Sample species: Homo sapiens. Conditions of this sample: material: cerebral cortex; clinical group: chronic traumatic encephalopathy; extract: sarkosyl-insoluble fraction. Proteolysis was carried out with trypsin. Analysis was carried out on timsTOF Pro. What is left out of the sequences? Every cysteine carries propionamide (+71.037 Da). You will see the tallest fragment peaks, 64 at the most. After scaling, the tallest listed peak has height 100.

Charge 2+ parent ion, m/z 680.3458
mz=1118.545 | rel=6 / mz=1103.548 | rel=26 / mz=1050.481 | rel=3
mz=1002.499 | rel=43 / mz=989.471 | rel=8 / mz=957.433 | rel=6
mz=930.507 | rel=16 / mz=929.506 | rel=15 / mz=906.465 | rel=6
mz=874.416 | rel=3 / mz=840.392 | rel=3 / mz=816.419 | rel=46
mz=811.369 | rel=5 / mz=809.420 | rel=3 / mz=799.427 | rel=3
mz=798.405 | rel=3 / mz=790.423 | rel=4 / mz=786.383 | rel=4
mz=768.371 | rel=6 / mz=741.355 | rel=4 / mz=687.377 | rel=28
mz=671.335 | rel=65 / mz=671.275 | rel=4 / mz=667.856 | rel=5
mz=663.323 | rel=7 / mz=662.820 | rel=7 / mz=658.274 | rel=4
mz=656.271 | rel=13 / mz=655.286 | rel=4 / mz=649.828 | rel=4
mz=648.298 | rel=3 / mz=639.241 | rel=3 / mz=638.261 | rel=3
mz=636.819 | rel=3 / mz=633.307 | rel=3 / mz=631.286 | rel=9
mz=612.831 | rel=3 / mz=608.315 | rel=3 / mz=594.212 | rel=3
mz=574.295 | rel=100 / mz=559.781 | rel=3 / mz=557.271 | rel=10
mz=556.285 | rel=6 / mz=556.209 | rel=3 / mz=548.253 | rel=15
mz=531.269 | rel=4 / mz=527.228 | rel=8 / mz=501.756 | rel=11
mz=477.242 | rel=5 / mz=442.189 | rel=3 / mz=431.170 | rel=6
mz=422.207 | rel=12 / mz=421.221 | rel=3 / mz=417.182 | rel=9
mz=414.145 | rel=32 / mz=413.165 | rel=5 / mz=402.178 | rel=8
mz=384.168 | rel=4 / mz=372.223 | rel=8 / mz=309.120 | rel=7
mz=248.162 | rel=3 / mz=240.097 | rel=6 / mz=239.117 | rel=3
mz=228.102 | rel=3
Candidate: QQCLELPSQSR (confidence 0.99)
PTMs: only the fixed ones
Molecular formula: C55H94N18O20S
Theoretical neutral mass: 1358.6612 Da
Error: +11.6 ppm
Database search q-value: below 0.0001
Source protein: Nck-associated protein 1 (NCKAP1, Q9Y2A7)
Organism: Homo sapiens
Measured neutral mass: 1358.677 Da
Peptide ends: one end was not made by the enzyme
Residues the ladder does not order: S8-R11
Annotation: 574.295 -> y(5), 671.335 -> precursor-H2O 2+, 816.419 -> y(7), 414.145 -> b(3)-NH3, 687.377 -> y(6), 1103.548 -> y(9), 930.507 -> y(8) isotope, 929.506 -> y(8), 656.271 -> b(5)-NH3, 557.271 -> y(5)-NH3, 417.182 -> internal CLE, 527.228 -> b(4)-NH3, 431.170 -> b(3), 768.371 -> b(6)-H2O, 240.097 -> b(2)-NH3, 556.285 -> y(5)-H2O, 413.165 -> b(3)-H2O, 477.242 -> y(4), 786.383 -> b(6), 655.286 -> b(5)-H2O, 798.405 -> y(7)-H2O, 239.117 -> b(2)-H2O